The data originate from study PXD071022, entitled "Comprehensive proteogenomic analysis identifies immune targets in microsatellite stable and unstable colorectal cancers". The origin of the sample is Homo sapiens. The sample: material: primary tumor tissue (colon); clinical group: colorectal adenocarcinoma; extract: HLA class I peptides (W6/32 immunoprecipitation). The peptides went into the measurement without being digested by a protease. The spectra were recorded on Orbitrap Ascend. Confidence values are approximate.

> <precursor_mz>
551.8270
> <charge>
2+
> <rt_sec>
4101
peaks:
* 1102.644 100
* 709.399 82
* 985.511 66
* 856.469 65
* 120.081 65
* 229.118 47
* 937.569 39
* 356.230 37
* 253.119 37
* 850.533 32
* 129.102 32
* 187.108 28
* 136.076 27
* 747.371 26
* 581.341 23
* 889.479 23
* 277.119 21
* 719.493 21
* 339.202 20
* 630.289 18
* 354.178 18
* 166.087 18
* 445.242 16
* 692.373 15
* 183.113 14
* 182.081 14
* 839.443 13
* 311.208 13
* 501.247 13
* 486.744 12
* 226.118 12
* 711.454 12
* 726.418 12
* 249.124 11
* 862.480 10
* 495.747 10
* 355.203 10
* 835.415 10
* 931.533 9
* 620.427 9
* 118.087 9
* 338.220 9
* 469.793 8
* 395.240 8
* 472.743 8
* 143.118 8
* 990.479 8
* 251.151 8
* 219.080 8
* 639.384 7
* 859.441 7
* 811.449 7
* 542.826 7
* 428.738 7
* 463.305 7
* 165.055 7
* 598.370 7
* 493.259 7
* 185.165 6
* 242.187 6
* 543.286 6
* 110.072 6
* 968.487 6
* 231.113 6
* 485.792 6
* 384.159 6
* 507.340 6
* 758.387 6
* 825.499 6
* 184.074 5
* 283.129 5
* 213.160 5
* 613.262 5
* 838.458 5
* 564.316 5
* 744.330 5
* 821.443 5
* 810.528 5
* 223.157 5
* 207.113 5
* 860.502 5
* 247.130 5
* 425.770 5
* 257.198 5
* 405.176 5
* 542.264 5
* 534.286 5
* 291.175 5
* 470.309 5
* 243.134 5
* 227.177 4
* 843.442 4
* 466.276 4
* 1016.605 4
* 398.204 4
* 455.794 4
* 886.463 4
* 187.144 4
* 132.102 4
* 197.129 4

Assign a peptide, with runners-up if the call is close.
{"KKHILVMSF": "near certain"}

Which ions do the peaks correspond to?
p (1102.64), y6 (709.40), immonium F (120.08), b8 (937.57), y2 (253.12), b7 (850.53), b6 (719.49), y1 (166.09), b5 (620.43), p-H2O 2+ (542.83), internal-HILV (463.31), immonium H (110.07), y3 (384.16), b4 (507.34), b7 2+ (425.77), b2 (257.20)

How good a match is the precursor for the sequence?
From the calculated m/z, 551.8257, an error of +2.3 ppm follows.

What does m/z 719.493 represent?
Peak m/z 719.493 -> b6: the first 6 residues (KKHILV), charge 1+.

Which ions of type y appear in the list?
y1, y2, y3 and y6.

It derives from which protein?
Serine/threonine-protein kinase RIO3 (RIOK3, O14730), residues 353 to 361.